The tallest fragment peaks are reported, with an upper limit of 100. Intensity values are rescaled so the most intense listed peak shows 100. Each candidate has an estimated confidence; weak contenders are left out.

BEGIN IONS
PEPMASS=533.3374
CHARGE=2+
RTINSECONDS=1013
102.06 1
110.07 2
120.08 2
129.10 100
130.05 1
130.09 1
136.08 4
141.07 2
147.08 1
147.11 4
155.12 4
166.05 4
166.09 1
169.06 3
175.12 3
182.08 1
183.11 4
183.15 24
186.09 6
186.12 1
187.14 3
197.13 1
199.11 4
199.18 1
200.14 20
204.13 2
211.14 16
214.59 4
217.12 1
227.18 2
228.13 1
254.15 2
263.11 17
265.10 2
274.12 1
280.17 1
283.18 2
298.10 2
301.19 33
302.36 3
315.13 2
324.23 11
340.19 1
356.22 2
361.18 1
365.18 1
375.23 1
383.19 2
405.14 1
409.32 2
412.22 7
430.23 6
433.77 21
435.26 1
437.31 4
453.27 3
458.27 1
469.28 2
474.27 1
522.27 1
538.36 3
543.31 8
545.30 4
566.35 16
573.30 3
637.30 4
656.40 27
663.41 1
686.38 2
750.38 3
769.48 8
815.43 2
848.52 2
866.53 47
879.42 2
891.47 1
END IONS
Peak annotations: 102.06 (E immonium), 129.10 (y_1-18), 130.09 (y_1-17), 147.11 (y_1), 183.11 (b_2-17), 186.12 (y_2-18), 200.14 (b_2), 204.13 (y_2), 280.17 (b_3-17), 283.18 (y_3-18), 301.19 (y_3), 324.23 (int(PIL)), 340.19 (int(IEP)), 356.22 (int(LIE)), 412.22 (y_4-18), 430.23 (y_4), 433.77 (y_8^2), 437.31 (int(PILI)), 453.27 (int(LIEP)), 543.31 (y_5), 566.35 (int(PILIE)), 656.40 (y_6), 663.41 (int(PILIEP)), 769.48 (y_7), 848.52 (y_8-18), 866.53 (y_8)
Leading candidate: AKPILIEPGK
Confidence: 0.99
Other candidates: nothing close
Elemental formula: C50H88N12O13 | Calculated monoisotopic mass: 1064.6594 Da | Error: +0.8 ppm

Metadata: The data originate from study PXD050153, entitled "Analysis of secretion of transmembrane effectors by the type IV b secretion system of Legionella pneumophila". Sample source (organism): Legionella pneumophila. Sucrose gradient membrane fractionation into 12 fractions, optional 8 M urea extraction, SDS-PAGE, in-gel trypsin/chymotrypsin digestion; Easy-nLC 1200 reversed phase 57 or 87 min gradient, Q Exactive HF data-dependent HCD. The peptides come from proteins digested with trypsin. The experiment used HCD for fragmentation.